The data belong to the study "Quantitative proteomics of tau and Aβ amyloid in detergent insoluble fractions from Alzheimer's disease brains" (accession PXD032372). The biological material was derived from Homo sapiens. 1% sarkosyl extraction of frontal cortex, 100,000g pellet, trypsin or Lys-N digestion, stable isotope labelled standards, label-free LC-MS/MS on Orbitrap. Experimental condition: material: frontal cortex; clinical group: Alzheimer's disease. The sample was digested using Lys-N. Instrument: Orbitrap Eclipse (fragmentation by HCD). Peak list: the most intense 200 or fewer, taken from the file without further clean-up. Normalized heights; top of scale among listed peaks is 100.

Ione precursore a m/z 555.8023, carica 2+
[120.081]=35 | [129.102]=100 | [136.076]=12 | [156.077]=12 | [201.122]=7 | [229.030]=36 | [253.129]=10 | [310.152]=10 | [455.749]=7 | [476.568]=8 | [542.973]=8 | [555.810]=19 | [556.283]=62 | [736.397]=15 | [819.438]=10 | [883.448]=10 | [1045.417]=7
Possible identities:
1. KVM[Oxidation]ALELGPH: 99%
Intensity explained: 18%
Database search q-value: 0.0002
Protein: L-xylulose reductase (DCXR, Q7Z4W1)
Protein's organism: Homo sapiens
Order not shown by the fragments: K1-V2, A4-L7
Peak assignments:
156.077	y1
253.129	y2
310.152	y3
736.397	y7
819.438	y8-CH4SO
883.448	y8